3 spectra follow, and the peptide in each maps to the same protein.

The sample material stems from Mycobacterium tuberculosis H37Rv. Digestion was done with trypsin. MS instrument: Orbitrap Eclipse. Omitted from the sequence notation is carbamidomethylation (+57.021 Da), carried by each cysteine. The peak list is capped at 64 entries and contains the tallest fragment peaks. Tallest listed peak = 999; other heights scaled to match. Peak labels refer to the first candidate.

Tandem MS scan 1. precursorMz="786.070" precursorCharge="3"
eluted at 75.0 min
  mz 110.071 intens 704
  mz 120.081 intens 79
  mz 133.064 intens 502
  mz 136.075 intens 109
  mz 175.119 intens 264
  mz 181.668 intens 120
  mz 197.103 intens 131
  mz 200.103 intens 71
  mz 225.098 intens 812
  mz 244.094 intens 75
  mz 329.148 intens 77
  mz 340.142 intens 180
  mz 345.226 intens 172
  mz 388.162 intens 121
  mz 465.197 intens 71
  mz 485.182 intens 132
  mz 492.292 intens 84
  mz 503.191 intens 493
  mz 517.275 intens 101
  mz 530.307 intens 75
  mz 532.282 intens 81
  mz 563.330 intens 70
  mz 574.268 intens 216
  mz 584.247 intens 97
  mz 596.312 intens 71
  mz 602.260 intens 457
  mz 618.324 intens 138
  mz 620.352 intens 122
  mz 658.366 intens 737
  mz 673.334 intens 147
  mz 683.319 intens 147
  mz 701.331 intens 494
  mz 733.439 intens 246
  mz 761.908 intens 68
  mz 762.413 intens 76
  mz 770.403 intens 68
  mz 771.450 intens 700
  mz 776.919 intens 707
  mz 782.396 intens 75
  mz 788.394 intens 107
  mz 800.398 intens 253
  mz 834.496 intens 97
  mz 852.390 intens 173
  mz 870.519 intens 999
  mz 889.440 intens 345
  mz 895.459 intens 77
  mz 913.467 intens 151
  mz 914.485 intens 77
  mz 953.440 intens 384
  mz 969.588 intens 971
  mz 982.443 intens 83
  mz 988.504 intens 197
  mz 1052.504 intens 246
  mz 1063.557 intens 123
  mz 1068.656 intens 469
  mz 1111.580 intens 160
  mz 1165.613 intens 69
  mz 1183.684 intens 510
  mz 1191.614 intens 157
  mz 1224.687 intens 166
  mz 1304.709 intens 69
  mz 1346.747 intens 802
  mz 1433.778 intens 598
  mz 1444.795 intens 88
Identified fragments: 175.119 (y1) | 345.226 (y3) | 517.275 (y5) | 618.324 (y6) | 852.390 (y8) | 953.440 (y9) | 1052.504 (y10) | 492.292 (b5) | 563.330 (b6) | 620.352 (b7) | 733.439 (b8) | 1063.557 (b11) | 532.282 (b11 2+) | 1191.614 (b12) | 596.312 (b12 2+) | 1304.709 (b13) | 788.394 (y8-CH4SO) | 889.440 (y9-CH4SO) | 988.504 (y10-CH4SO) | 200.103 (int AAG) | 244.094 (int GDA) | 110.071 (Imm-H)
Top hit: GIIHAAGITNDQLVTSM[Oxidation]TGDAVR, probability 0.99
Looks chimeric with: HSYDVVVIGAGGAGLR (2+), giving 225.098 (b2) | 388.162 (b3) | 503.191 (b4) | 530.307 (y6) | 602.260 (b5) | 658.366 (y8) | 701.331 (b6) | 771.450 (y9) | 800.398 (b7) | 870.519 (y10) | 969.588 (y11) | 1068.656 (y12) | 1183.684 (y13) | 1346.747 (y14) | 1433.778 (y15)

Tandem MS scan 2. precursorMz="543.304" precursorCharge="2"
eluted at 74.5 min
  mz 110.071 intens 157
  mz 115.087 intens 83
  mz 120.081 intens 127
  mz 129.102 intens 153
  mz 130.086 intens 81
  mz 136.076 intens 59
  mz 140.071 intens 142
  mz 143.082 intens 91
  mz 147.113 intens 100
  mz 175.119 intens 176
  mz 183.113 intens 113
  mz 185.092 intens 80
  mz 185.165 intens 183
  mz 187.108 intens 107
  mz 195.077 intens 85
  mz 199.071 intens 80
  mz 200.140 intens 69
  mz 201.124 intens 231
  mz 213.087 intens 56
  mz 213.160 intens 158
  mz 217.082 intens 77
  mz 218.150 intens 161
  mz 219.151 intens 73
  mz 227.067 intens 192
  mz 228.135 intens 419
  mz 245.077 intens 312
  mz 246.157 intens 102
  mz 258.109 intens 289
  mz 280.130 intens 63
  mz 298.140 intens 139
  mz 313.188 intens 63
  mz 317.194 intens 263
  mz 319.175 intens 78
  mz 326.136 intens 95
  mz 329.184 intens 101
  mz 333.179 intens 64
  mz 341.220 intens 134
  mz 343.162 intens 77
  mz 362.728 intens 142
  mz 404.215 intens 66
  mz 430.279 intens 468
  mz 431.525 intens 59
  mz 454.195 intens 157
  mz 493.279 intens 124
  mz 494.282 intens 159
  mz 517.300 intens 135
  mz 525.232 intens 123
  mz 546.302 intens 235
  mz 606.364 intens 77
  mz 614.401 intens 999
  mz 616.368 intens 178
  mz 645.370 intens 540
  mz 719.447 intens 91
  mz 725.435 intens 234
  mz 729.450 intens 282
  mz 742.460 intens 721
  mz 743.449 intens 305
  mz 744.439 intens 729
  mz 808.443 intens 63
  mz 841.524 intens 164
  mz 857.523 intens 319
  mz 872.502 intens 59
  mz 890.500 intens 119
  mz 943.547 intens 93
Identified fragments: 175.119 (y1) | 246.157 (y2) | 317.194 (y3) | 430.279 (y4) | 614.401 (y6) | 742.460 (y7) | 841.524 (y8) | 245.077 (b2) | 725.435 (y7-NH3) | 227.067 (b2-H2O) | 326.136 (b3-H2O) | 454.195 (b4-H2O) | 525.232 (b5-H2O) | 217.082 (a2) | 313.188 (int QAL) | 343.162 (int DVQ)
Top hit: EDVQALLAAR, probability 0.99
Looks chimeric with: AADVLVLADAK (2+), giving 143.082 (b2) | 147.113 (y1) | 218.150 (y2) | 258.109 (b3) | 333.179 (y3) | 404.215 (y4) | 517.300 (y5) | 616.368 (y6) | 729.450 (y7) | 943.547 (y9)

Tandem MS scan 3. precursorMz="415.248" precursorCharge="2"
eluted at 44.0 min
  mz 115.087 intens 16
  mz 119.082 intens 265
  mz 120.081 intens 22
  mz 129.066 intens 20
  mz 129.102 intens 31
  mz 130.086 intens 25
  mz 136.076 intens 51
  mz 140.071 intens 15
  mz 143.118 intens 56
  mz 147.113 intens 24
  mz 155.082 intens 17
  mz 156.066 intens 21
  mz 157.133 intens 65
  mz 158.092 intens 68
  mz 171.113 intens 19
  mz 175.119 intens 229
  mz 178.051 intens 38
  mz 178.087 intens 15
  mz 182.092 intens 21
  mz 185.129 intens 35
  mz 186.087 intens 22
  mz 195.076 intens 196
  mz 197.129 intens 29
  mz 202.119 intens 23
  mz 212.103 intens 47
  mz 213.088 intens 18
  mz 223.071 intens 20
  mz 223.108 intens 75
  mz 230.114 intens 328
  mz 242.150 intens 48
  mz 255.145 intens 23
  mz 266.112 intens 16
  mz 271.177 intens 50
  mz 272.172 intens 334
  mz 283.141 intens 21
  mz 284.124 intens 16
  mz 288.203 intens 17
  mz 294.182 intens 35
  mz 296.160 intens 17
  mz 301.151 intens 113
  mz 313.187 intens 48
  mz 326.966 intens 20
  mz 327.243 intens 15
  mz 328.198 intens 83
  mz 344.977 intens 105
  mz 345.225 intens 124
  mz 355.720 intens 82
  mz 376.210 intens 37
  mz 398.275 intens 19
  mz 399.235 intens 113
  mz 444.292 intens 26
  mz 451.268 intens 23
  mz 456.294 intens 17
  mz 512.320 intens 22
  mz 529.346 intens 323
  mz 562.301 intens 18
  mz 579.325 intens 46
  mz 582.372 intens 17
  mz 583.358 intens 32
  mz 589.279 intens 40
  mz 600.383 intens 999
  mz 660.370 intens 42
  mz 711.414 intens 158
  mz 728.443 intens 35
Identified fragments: 175.119 (y1) | 288.203 (y2) | 345.225 (y3) | 529.346 (y5) | 600.383 (y6) | 728.443 (y7) | 230.114 (b2) | 301.151 (b3) | 158.092 (y1-NH3) | 271.177 (y2-NH3) | 328.198 (y3-NH3) | 399.235 (y4-NH3) | 512.320 (y5-NH3) | 583.358 (y6-NH3) | 711.414 (y7-NH3) | 212.103 (b2-H2O) | 213.088 (b2-NH3) | 283.141 (b3-H2O) | 284.124 (b3-NH3) | 202.119 (a2) | 129.066 (int AG) | 143.118 (int GL-CO) | 157.133 (int AI-CO) | 171.113 (int GL) | 185.129 (int AI) | 242.150 (int IAG) | 313.187 (int QAI)
Top hit: TQAIAGLR, probability 0.99

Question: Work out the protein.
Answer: Phenolphthiocerol/phthiocerol polyketide synthase subunit A (ppsA, P9WQE7).